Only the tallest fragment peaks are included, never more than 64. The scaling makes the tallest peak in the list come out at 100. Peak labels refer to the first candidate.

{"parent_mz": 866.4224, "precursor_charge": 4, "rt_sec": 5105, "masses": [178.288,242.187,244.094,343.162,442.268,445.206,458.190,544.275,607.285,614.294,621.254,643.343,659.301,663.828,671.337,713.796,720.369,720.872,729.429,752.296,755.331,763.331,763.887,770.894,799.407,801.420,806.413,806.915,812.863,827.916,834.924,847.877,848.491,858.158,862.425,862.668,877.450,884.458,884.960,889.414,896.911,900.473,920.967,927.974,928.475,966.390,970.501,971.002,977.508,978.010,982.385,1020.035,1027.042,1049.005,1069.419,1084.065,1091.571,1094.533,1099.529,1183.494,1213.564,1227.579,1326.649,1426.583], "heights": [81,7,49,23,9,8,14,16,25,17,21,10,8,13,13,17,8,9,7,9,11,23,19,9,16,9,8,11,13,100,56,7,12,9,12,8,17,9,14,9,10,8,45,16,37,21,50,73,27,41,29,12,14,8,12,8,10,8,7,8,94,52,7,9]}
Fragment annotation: -
Best hit: unknown
Neutral mass: 3461.660 Da

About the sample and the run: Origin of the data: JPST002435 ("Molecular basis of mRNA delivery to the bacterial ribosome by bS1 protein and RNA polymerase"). Source organism: Escherichia coli. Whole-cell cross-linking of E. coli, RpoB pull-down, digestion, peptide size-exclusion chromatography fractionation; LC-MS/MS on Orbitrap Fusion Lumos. The sample: fraction: peptide SEC fraction 6. The proteins had been digested by trypsin. The instrument was Orbitrap Fusion Lumos, and the fragmentation method was HCD.